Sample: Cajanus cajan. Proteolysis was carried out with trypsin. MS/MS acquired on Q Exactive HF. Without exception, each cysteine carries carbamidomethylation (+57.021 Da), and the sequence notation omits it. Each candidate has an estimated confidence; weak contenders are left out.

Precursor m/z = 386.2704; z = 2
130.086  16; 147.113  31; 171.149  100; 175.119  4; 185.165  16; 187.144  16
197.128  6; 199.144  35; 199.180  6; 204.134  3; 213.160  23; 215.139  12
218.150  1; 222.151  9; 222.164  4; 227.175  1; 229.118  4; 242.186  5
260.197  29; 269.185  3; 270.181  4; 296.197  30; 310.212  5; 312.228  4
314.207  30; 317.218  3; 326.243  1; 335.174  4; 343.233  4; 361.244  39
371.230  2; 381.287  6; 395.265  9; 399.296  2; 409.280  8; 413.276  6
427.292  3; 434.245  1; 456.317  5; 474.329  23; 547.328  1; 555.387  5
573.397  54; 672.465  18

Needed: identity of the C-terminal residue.
K = lysine.

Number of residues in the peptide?
7 residues.

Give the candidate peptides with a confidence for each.
  VVVLTLK, high

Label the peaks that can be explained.
130.086 (y1-NH3), 147.113 (y1), 171.149 (a2), 185.165 (internal VL-CO), 187.144 (internal LT-CO), 197.128 (internal LT-H2O), 199.144 (b2), 213.160 (internal VL), 215.139 (internal LT), 242.186 (y2-H2O), 260.197 (y2), 296.197 (internal VLT-H2O), 312.228 (internal VVL), 314.207 (internal VLT), 343.233 (y3-H2O), 361.244 (y3), 413.276 (internal VVLT), 427.292 (internal VLTL), 456.317 (y4-H2O), 474.329 (y4), 555.387 (y5-H2O), 573.397 (y5), 672.465 (y6)

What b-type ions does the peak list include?
b2.

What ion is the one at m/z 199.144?
The peak at m/z 199.144 is the ion b2, which here means the first 2 residues (VV), charge 1+.